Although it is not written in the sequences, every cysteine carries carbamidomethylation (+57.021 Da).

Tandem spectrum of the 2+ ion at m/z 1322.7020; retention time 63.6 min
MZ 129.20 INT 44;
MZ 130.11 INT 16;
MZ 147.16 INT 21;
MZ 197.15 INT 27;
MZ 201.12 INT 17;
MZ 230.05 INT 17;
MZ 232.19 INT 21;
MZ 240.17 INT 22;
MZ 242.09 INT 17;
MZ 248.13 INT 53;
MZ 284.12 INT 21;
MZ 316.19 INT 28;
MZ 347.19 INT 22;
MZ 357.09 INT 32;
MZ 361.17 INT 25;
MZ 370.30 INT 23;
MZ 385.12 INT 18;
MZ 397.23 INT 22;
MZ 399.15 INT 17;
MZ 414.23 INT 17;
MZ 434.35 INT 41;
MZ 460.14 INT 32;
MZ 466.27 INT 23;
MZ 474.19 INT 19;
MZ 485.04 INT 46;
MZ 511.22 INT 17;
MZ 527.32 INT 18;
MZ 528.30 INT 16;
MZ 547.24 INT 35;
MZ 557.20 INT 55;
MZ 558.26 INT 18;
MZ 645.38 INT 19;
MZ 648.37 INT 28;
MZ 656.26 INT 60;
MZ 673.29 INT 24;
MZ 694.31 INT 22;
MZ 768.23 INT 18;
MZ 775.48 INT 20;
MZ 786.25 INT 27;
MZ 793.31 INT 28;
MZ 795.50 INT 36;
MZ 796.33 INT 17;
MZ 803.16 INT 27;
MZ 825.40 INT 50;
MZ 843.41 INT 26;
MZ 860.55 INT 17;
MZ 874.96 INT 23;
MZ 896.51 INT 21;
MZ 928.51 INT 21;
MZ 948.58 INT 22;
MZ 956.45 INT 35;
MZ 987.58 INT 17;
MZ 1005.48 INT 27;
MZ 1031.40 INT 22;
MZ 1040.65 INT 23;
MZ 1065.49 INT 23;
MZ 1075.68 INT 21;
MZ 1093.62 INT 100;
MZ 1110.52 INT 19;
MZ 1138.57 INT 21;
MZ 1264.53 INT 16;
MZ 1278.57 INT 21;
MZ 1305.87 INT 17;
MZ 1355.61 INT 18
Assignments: 147.16 -> y1 | 248.13 -> y2 | 347.19 -> y3 | 434.35 -> y4 | 547.24 -> y5 | 648.37 -> y6 | 896.51 -> y8 | 1355.61 -> y12 | 370.30 -> b3 | 485.04 -> b4 | 673.29 -> b6 | 786.25 -> b7 | 843.41 -> b8 | 956.45 -> b9 | 1093.62 -> b10 | 948.58 -> b17(2+) | 129.20 -> y1-H2O | 230.05 -> y2-H2O | 240.17 -> b2-NH3 | 656.26 -> b6-NH3 | 1075.68 -> b10-H2O | 928.51 -> a9 | 1065.49 -> a10 | 645.38 -> a6 or b12(2+) | 825.40 -> b8-H2O or b15(2+)
Sequence: KQLDSTIGIHPVCAEVFTTLSVTK, confident, 99%
Elemental formula: C117H194N30O37S
Mass error: -1.8 ppm
Explained intensity: 49%
Bond coverage: 16 of 23
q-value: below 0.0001

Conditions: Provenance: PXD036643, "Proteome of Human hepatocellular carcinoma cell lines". The sample originates from Homo sapiens. Sample details: run type: fraction series; strain: HCCLM3; material: cultured cells; health: hepatocellular carcinoma; medium: DMEM with 10% fetal bovine serum; extract: whole-cell lysate tryptic peptides, high-pH reversed-phase fractionated; fraction: 1. Proteins were cut into peptides with trypsin. Fragmentation: HCD; instrument: Q Exactive HF. Fragment m/z values are accurate only to about 0.5.